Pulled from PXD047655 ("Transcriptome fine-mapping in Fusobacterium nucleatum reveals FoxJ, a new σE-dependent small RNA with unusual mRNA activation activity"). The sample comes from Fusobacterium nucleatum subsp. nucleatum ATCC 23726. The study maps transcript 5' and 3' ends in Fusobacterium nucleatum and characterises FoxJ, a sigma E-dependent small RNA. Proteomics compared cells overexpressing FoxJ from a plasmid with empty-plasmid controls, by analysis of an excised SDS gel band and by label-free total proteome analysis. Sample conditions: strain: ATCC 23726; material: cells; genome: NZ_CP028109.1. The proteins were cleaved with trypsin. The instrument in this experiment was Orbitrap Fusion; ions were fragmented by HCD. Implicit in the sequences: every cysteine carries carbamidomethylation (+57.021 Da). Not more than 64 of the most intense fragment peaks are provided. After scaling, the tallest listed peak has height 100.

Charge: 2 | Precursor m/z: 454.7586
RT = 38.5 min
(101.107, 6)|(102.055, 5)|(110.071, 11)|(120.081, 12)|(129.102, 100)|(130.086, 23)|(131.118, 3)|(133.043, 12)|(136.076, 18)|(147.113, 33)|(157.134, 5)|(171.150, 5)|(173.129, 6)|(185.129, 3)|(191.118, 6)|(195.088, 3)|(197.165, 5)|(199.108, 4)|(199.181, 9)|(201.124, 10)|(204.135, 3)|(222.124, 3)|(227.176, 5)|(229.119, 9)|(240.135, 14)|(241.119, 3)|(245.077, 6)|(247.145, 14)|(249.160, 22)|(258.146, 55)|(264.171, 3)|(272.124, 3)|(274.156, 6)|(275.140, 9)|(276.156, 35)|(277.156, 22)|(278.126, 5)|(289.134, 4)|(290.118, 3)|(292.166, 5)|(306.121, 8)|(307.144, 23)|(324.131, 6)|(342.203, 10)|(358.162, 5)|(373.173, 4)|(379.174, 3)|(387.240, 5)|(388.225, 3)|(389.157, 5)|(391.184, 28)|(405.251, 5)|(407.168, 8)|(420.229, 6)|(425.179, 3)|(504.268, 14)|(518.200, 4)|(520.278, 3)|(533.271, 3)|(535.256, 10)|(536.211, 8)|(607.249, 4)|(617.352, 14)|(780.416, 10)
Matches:
1. KYLIDEK [fairly confident, 90%]
Modifications: none
Calculated monoisotopic mass: 907.5015 Da
Precursor error: +1.3 ppm
Cleavages seen: 6 of 6
Measured neutral mass: 907.503 Da
Peak annotations: 147.113 (y1) | 276.156 (y2) | 391.184 (y3) | 504.268 (y4) | 617.352 (y5) | 780.416 (y6) | 292.166 (b2) | 405.251 (b3) | 129.102 (y1-H2O) | 130.086 (y1-NH3) | 258.146 (y2-H2O) | 373.173 (y3-H2O) | 274.156 (b2-H2O) | 275.140 (b2-NH3) | 387.240 (b3-H2O) | 388.225 (b3-NH3) | 101.107 (a1) | 264.171 (a2) | 342.203 (internal LID) | 358.162 (internal IDE) | 102.055 (imm. E) | 136.076 (imm. Y)